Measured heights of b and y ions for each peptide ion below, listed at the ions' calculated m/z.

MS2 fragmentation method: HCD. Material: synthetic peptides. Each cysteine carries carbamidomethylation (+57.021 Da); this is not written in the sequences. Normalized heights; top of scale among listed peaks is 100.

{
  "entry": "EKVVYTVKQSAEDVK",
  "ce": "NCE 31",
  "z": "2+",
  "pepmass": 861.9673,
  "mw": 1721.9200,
  "ms2": [[147.11,61,"y1"],[246.18,67,"y2"],[258.14,33,"b2"],[357.21,83,"b3"],[361.21,17,"y3"],[456.28,28,"b4"],[619.34,17,"b5"],[634.33,22,"y11(2+)"],[648.32,22,"y6"],[683.86,17,"y12(2+)"],[733.40,56,"y13(2+)"],[739.38,28,"b13(2+)"],[776.38,50,"y7"],[788.91,11,"b14(2+)"],[797.45,33,"y14(2+)"],[819.46,17,"b7"],[904.47,100,"y8"],[947.56,22,"b8"],[1003.54,33,"y9"],[1104.59,72,"y10"],[1233.68,33,"b11"],[1267.65,83,"y11"],[1366.72,50,"y12"],[1477.75,28,"b13"]]
}

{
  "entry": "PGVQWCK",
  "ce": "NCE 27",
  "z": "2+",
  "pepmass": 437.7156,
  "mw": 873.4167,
  "ms2": [[147.11,26,"y1"],[155.08,62,"b2"],[254.15,23,"b3"],[307.14,43,"y2"],[382.21,28,"b4"],[493.22,41,"y3"],[568.29,9,"b5"],[621.28,24,"y4"],[720.35,23,"y5"],[728.32,4,"b6"],[777.37,100,"y6"]]
}

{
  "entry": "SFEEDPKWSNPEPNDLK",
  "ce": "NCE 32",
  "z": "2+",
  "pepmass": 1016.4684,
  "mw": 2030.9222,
  "ms2": [[147.11,11,"y1"],[235.11,23,"b2"],[260.20,35,"y2"],[364.15,16,"b3"],[375.22,6,"y3"],[489.27,4,"y4"],[493.19,7,"b4"],[586.32,76,"y5"],[608.22,17,"b5"],[664.34,5,"y11(2+)"],[712.86,100,"y12(2+)"],[715.36,3,"y6"],[770.38,5,"y13(2+)"],[812.41,44,"y7"],[833.37,3,"b7"],[834.90,7,"y14(2+)"],[899.42,9,"y15(2+)"],[926.46,14,"y8"],[1013.49,28,"y9"],[1019.45,15,"b8"],[1106.48,7,"b9"],[1199.57,28,"y10"],[1220.52,15,"b10"],[1327.66,4,"y11"],[1424.72,40,"y12"],[1446.62,16,"b12"],[1539.74,2,"y13"],[1772.74,3,"b15"]]
}

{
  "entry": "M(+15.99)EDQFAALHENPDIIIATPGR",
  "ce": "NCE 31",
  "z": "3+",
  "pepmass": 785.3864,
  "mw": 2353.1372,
  "ms2": [[175.12,13,"y1"],[277.09,30,"b2"],[329.19,29,"y3"],[392.11,19,"b3"],[430.24,27,"y4"],[501.28,79,"y5"],[520.17,14,"b4"],[614.36,100,"y6"],[651.77,9,"b11(2+)"],[667.24,7,"b5"],[716.88,30,"y13(2+)"],[727.45,68,"y7"],[757.81,21,"b13(2+)"],[773.42,3,"y14(2+)"],[808.94,8,"y15(2+)"],[814.36,7,"b14(2+)"],[840.53,29,"y8"],[844.46,19,"y16(2+)"],[917.99,14,"y17(2+)"],[922.40,4,"b8"],[955.56,10,"y9"],[982.02,5,"y18(2+)"],[1039.54,13,"y19(2+)"],[1052.61,52,"y10"],[1104.06,4,"y20(2+)"],[1166.65,30,"y11"],[1188.50,3,"b10"],[1295.70,23,"y12"],[1302.54,9,"b11"],[1432.75,14,"y13"],[1514.62,3,"b13"],[1545.84,3,"y14"]]
}

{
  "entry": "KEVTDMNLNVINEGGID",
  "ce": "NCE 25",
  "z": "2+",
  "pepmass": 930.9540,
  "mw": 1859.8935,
  "ms2": [[247.13,21,"y2"],[304.15,6,"y3"],[357.21,11,"b3"],[361.17,23,"y4"],[458.26,6,"b4"],[490.21,24,"y5"],[523.25,4,"b9(2+)"],[572.79,14,"b10(2+)"],[573.29,17,"b5"],[604.26,53,"y6"],[629.33,5,"b11(2+)"],[686.35,7,"b12(2+)"],[704.33,18,"b6"],[717.34,38,"y7"],[750.87,33,"b13(2+)"],[779.38,16,"b14(2+)"],[807.89,50,"b15(2+)"],[816.41,9,"y8"],[818.37,10,"b7"],[864.44,20,"b16(2+)"],[930.45,75,"y9"],[931.46,100,"b8"],[1043.54,5,"y10"],[1045.50,22,"b9"],[1144.57,52,"b10"],[1157.58,4,"y11"],[1257.65,53,"b11"],[1288.62,2,"y12"],[1371.69,11,"b12"],[1500.74,5,"b13"]]
}

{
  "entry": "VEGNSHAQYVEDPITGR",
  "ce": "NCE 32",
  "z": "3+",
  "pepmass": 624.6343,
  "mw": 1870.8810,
  "ms2": [[175.12,4,"y1"],[229.12,20,"b2"],[232.14,4,"y2"],[272.17,16,"y5(2+)"],[286.14,1,"b3"],[329.68,2,"y6(2+)"],[333.19,12,"y3"],[412.19,3,"b8(2+)"],[446.27,7,"y4"],[493.72,4,"b9(2+)"],[543.32,100,"y5"],[624.81,4,"y11(2+)"],[658.35,14,"y6"],[693.34,5,"y12(2+)"],[695.31,3,"b7"],[736.86,2,"y13(2+)"],[787.39,25,"y7"],[822.39,22,"y15(2+)"],[823.37,15,"b8"],[886.46,9,"y8"],[886.91,11,"y16(2+)"],[986.43,14,"b9"],[1049.53,9,"y9"],[1085.50,3,"b10"],[1177.58,6,"y10"],[1214.54,1,"b11"],[1248.62,7,"y11"],[1329.57,1,"b12"]]
}

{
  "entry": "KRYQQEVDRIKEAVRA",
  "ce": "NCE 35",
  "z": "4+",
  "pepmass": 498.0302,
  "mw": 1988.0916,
  "ms2": [[224.64,9,"b3(2+)"],[225.14,2,"y6(3+)"],[246.16,6,"y2"],[285.20,3,"b2"],[288.67,16,"b4(2+)"],[314.87,5,"y8(3+)"],[337.20,2,"y6(2+)"],[345.22,12,"y3"],[352.70,3,"b5(2+)"],[386.23,3,"y10(3+)"],[401.88,6,"b9(3+)"],[416.26,23,"y4"],[417.22,8,"b6(2+)"],[429.25,3,"y11(3+)"],[448.27,3,"b3"],[471.80,17,"y8(2+)"],[482.27,6,"b11(3+)"],[524.26,3,"b8(2+)"],[525.29,3,"b12(3+)"],[529.31,52,"y9(2+)"],[545.30,23,"y5"],[568.97,2,"y14(3+)"],[576.33,12,"b4"],[578.84,100,"y10(2+)"],[581.99,2,"b14(3+)"],[602.32,5,"b9(2+)"],[621.01,25,"y15(3+)"],[643.36,78,"y11(2+)"],[658.86,3,"b10(2+)"],[673.40,6,"y6"],[704.38,3,"b5"],[707.39,20,"y12(2+)"],[722.90,3,"b11(2+)"],[771.42,2,"y13(2+)"],[786.48,3,"y7"],[833.43,3,"b6"]]
}

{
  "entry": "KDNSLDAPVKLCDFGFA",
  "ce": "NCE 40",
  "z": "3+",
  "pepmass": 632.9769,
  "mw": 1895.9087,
  "ms2": [[223.11,3,"b4(2+)"],[237.12,100,"y2"],[244.13,31,"b2"],[294.14,7,"y3"],[337.16,3,"b6(2+)"],[358.17,12,"b3"],[421.21,7,"b8(2+)"],[445.20,20,"b4"],[534.79,3,"b10(2+)"],[558.29,41,"b5"],[591.33,15,"b11(2+)"],[671.35,12,"b12(2+)"],[673.32,92,"b6"],[728.86,37,"b13(2+)"],[744.35,85,"b7"],[770.38,8,"y14(2+)"],[841.41,12,"b8"],[940.47,63,"b9"],[1068.57,8,"b10"]]
}

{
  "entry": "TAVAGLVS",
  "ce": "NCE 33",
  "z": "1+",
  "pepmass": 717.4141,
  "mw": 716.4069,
  "ms2": [[173.09,52,"b2"],[205.12,24,"y2"],[272.16,91,"b3"],[343.20,51,"b4"],[400.22,72,"b5"],[446.26,5,"y5"],[513.30,100,"b6"],[612.37,12,"b7"]]
}

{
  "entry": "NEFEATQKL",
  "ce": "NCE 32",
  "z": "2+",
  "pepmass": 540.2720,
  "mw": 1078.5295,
  "ms2": [[132.10,7,"y1"],[244.09,94,"b2"],[260.20,60,"y2"],[388.26,17,"y3"],[391.16,34,"b3"],[418.73,4,"y7(2+)"],[483.25,4,"y8(2+)"],[489.30,38,"y4"],[520.20,6,"b4"],[560.34,59,"y5"],[591.24,4,"b5"],[689.38,55,"y6"],[692.29,2,"b6"],[836.45,100,"y7"],[965.49,7,"y8"]]
}

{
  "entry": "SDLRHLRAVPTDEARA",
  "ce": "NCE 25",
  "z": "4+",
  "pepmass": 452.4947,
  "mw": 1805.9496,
  "ms2": [[246.16,5,"y2"],[281.14,3,"y5(2+)"],[317.19,29,"y3"],[350.21,22,"b9(3+)"],[380.19,3,"y7(2+)"],[382.56,8,"b10(3+)"],[416.24,4,"b11(3+)"],[439.75,1,"b7(2+)"],[446.24,34,"y4"],[454.58,8,"b12(3+)"],[475.27,2,"b8(2+)"],[524.80,100,"b9(2+)"],[535.64,2,"y14(3+)"],[561.26,40,"y5"],[623.85,10,"b11(2+)"],[662.31,5,"y6"],[681.37,13,"b12(2+)"]]
}